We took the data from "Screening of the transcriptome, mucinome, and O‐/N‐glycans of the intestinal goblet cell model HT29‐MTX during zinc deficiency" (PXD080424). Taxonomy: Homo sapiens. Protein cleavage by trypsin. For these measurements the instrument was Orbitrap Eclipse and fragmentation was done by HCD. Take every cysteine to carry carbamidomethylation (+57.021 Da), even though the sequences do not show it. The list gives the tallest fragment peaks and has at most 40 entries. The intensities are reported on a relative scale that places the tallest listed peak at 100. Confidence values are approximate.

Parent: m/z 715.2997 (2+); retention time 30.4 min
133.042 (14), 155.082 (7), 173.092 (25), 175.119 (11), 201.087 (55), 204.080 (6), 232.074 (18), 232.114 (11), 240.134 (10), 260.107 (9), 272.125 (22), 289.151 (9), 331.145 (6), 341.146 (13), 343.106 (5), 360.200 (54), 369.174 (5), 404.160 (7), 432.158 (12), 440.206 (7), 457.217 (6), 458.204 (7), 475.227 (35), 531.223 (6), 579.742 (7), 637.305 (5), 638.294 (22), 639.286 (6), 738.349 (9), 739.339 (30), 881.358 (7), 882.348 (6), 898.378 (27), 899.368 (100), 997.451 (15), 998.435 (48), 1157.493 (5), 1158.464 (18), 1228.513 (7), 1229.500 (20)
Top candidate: AEACVCTYN[+0.9840]GQR (prob. 99%)
Chemical formula: C56H88N18O22S2
Calculated mass: 1428.5762 Da
Precursor mass error: +6.0 ppm
Cleavages seen: 9 of 11
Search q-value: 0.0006
Taxon: Homo sapiens
Matched peaks:
immonium C(cam)	133.042
a(2)+	173.092
y(1)+	175.119
b(2)+	201.087
int. AC-CO	204.080
int. AC	232.074
int. CV-CO	232.114
int. CV	260.107
b(3)+	272.125
int. ACV	331.145
y(3)+	360.200
a(4)+	404.160
b(4)+	432.158
y(4)-H2O+	457.217
y(4)-NH3+	458.204
y(4)+	475.227
b(5)+	531.223
y(9)++	579.742
y(5)+	638.294
y(6)+	739.339
y(7)-H2O+	881.358
y(7)-NH3+	882.348
y(7)+	899.368
y(8)+	998.435
y(9)+	1158.464
y(10)+	1229.500